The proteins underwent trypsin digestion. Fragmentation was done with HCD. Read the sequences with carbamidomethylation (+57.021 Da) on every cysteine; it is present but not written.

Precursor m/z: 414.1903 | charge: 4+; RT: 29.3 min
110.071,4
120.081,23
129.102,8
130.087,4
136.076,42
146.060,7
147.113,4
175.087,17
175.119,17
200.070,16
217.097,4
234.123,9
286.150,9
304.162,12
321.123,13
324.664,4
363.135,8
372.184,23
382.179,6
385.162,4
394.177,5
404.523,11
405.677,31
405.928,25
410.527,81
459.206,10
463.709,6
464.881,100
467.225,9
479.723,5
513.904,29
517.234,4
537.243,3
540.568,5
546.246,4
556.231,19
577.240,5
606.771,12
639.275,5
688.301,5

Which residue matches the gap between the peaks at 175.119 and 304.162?
The peaks are 129.043 apart, matching glutamate (E) with residue mass 129.043.

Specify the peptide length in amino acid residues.
Residue count: 12.

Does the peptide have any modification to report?
None.

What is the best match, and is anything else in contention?
NFYDRYRGDYER - very high

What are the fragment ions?
y10+++ 464.88, y9+++ 410.53, imm. Y 136.08, y11+++ 513.90, imm. F 120.08, y8+++ 372.18, y1+ 175.12, y9-NH3++ 606.77, y2+ 304.16, y3+ 467.23, y2-H2O+ 286.15, a2+ 234.12, y10-NH3++ 688.30, y7++ 479.72, y5+ 639.28

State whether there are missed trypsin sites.
2, located after R5 and R7.

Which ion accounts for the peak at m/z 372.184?
The ion at m/z 372.184 is y8+++, corresponding to the last 8 residues (RYRGDYER), charge 3+.

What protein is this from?
Heterogeneous nuclear ribonucleoprotein U-like protein 2 (Hnrnpul2, Q00PI9, Mus musculus), residues 687 to 698; it is shared, with other genes numbering 1.